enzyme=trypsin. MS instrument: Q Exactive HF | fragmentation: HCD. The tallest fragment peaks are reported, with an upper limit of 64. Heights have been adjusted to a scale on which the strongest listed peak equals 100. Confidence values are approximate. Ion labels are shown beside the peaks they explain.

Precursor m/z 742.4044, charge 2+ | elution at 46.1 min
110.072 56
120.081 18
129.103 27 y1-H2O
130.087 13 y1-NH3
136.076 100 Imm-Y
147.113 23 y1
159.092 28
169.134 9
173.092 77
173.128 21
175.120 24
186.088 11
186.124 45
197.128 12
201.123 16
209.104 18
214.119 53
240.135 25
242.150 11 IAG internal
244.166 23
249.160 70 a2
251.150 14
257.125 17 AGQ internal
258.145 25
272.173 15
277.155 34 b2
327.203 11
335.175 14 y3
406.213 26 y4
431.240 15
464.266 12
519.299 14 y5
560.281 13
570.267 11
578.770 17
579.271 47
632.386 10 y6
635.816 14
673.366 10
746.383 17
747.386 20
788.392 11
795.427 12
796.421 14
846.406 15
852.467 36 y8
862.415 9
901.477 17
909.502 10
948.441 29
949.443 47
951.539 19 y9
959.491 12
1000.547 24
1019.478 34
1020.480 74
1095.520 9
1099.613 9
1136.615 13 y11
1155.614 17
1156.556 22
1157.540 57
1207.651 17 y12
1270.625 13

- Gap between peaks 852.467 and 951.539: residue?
  The separation is 99.072, consistent with valine (V) at residue mass 99.068.

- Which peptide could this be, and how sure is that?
  LYAGQVGYLIAGMK
Probability: 0.99
Lower-ranked matches: nothing close
Another precursor seems to contribute: NVIHASDSVEGAQR [z=2] - y1 175.12, b2 214.12, b3 327.20, y4 431.24, y5 560.28, y7 746.38, y9 948.44, y10 1019.48